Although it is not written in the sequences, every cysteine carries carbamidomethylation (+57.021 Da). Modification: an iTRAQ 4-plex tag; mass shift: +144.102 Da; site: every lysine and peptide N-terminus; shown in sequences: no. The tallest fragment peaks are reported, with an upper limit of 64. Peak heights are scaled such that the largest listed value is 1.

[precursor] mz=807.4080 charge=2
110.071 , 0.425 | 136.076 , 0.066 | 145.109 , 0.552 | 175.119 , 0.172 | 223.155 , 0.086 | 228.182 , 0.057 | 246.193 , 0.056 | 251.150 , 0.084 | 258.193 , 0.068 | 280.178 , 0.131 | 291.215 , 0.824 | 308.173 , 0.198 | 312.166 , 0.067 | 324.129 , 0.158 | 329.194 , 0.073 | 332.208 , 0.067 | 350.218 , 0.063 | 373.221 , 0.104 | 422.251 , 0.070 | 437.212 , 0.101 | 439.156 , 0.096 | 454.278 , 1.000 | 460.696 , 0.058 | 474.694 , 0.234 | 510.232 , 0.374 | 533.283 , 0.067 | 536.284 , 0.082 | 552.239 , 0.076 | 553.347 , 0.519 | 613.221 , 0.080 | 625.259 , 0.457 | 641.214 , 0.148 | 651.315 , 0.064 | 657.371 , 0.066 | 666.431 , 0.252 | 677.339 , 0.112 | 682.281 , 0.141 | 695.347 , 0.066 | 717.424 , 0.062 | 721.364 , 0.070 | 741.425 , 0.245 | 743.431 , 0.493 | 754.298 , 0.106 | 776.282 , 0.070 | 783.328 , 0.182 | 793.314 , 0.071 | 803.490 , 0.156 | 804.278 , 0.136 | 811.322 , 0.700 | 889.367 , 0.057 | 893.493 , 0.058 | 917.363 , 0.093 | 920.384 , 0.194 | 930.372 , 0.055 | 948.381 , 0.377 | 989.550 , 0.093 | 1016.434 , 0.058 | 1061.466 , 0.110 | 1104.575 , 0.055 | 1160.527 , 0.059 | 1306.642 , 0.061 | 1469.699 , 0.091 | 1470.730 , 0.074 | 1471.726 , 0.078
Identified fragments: y1 +K at 291.215 | y2 +Y at 454.278 | y3 +V at 553.347 | y4 +L at 666.431 | y5 +H at 803.490 | y7 +GE at 989.550 | y8 +D at 1104.575 | y10 +SD at 1306.642 | b1 +Y at 308.173 | b3 +SD at 510.232 | b4 +D at 625.259 | b5 +G at 682.281 | b6 +E at 811.322 | b7 +H at 948.381 | b7(2+) at 474.694 | b8 +L at 1061.466 | b9 +V at 1160.527 | b6-18 at 793.314 | b7-18 at 930.372 | a1 at 280.178 | a6 at 783.328 | a7 at 920.384 | HL-28 internal at 223.155 | HL internal at 251.150 | GEH internal at 324.129 | HLV internal at 350.218 | GEHL internal at 437.212 | DGEH internal at 439.156 | immonium H at 110.071 | immonium Y at 136.076 | whole tag at 145.109
Proposed sequence: YSDDGEHLVYK (99%)
PTMs: only the fixed ones
Molecular formula: C67[13C]6H108N16[15N]2O23
Error: +2.3 ppm
Matched intensity: 71%
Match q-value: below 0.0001
Source protein: Disintegrin and metalloproteinase domain-containing protein 7 (Adam7, O35227)
Position in protein: 147-157
Taxon: Mus musculus
Precursor neutral mass: 1612.801 Da
Order not fixed by the main ion series: S2-D3

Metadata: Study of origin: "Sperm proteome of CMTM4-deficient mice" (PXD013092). This one is from Mus musculus. Sample conditions: material: sperm; itraq mix: Cmtm4 knockout and wild type. The digesting enzyme was trypsin. Source instrument: Q Exactive.